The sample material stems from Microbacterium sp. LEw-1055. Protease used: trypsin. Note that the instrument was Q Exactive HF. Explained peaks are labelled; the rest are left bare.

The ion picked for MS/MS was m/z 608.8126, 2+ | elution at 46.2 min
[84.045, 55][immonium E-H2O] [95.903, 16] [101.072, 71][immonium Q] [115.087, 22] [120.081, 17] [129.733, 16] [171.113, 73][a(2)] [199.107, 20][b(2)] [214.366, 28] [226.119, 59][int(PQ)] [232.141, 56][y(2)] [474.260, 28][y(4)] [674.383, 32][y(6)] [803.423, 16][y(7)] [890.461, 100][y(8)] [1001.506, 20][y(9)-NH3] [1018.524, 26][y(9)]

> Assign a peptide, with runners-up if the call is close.
1. TPQSESLLEGR, almost certain

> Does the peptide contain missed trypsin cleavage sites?
No missed cleavages.

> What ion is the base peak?
The ion y(8) accounts for m/z 890.461: the last 8 residues (SESLLEGR), charge 1+.

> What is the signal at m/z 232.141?
The m/z 232.141 peak is y(2), meaning the last 2 residues (GR), charge 1+.

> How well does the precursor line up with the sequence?
The m/z should be 608.8120 in theory, so the error is +0.9 ppm.